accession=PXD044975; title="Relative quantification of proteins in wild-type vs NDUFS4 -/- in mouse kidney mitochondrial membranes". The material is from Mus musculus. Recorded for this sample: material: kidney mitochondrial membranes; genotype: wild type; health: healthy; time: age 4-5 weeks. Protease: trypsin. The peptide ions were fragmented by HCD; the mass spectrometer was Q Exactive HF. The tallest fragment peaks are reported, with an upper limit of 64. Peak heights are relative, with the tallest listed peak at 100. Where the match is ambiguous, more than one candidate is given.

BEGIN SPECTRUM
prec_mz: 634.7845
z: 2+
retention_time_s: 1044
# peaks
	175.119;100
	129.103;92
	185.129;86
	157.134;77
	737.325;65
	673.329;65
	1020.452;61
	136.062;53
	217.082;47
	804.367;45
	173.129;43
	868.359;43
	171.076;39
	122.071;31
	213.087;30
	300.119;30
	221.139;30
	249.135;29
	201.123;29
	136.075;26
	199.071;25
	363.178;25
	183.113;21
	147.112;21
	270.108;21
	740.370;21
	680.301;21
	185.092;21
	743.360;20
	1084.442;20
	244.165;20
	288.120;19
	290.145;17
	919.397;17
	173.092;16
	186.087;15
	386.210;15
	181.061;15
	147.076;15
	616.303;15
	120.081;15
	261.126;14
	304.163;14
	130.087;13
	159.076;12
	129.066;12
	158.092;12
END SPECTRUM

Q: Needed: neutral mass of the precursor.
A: Using (m/z − 1.00728) × 2, the mass is 1267.554 Da.

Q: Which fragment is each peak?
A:
y1 +R	175.119
y2 +E	304.163
y5 +TM(+15.99)Q	680.301
y6 +G	737.325
y7 +M	868.359
y9 +TD	1084.442
b2 +LA	185.129
y1-NH3	158.092
y5-CH4SO	616.303
y6-CH4SO	673.329
y7-CH4SO	804.367
y8-CH4SO	919.397
a2	157.134
int ATD-H2O	270.108
int ATD	288.120

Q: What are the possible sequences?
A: LATDMGTM(+15.99)QER 99%